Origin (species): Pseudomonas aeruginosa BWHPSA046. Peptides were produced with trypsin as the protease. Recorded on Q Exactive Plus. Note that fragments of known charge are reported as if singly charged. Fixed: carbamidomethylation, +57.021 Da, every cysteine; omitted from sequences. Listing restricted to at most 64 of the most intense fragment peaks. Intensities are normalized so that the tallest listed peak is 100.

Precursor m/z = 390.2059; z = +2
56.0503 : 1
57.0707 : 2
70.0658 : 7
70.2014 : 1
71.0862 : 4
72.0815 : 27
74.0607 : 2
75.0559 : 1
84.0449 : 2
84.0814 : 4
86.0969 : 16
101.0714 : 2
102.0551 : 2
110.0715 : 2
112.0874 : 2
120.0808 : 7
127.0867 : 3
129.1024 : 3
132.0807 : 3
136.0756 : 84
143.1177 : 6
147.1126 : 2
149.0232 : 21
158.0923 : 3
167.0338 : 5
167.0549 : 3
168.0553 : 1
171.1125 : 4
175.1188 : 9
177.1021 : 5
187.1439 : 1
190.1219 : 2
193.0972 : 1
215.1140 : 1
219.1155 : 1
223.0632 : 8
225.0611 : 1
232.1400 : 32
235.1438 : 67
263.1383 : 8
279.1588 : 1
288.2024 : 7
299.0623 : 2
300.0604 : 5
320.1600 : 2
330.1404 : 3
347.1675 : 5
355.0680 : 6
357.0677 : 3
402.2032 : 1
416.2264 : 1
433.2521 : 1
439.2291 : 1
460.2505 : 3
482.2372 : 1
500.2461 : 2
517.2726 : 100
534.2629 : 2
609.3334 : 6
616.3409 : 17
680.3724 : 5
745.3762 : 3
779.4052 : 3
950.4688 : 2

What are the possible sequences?
YVGLDGR - 99%

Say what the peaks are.
517.27 y5, 136.08 imm. Y, 235.14 a2, 232.14 y2, 72.08 imm. V, 616.34 y6, 86.10 imm. L/I, 175.12 y1, 263.14 b2, 143.12 internal GL-CO, 347.17 y3, 171.11 internal GL, 779.41 precursor, 158.09 y1-NH3, 460.25 y4, 330.14 y3-NH3, 500.25 y5-NH3, 112.09 imm. R-NH3, 320.16 b3, 215.11 y2-NH3

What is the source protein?
Transketolase (tktA, A0A0F6U9A8), residues 622 to 628; number of other genes with the same peptide: 3.

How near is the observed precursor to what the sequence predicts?
Theoretical m/z 390.2060; mass error -0.1 ppm.

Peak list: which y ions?
y1, y2, y3, y4, y5 and y6.